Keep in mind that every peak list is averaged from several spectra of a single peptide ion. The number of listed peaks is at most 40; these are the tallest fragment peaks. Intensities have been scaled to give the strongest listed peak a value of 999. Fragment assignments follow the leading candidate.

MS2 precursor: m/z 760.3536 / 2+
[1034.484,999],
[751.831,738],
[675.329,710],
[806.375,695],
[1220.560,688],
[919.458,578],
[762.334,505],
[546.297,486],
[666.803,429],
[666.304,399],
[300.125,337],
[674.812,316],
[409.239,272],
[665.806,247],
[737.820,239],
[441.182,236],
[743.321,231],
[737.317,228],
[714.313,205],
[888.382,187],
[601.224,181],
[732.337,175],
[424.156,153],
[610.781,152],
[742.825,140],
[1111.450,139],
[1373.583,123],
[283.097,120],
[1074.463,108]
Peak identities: y_3 +YVK at 409.239; y_4 +H at 546.297; y_6 +ME at 806.375; y_7 +L at 919.458; y_8 +D at 1034.484; y_9 +W at 1220.560; y_9^2+ at 610.781; y_10^2+ +Q at 674.812; b_3 +GNQ at 300.125; b_5 +WD at 601.224; b_6 +L at 714.313; b_9 +MEH at 1111.450; b_11 +YV at 1373.583; y_10-18^2+ at 665.806; y_10-17^2+ at 666.304; b_3-17 at 283.097; prec-17^2+ at 751.831; y_10-17^2+ isotope at 666.803
Top hit: GNQWDLMEHYVK
Confidence: almost certain, 99%
Calculated monoisotopic mass: 1518.6925 Da | Bonds covered: 8 of 11 | Residues whose order the peaks leave open: G1-N2, M7-E8, Y10-V11

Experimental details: organism=Zea mays. Dissociation method: CID.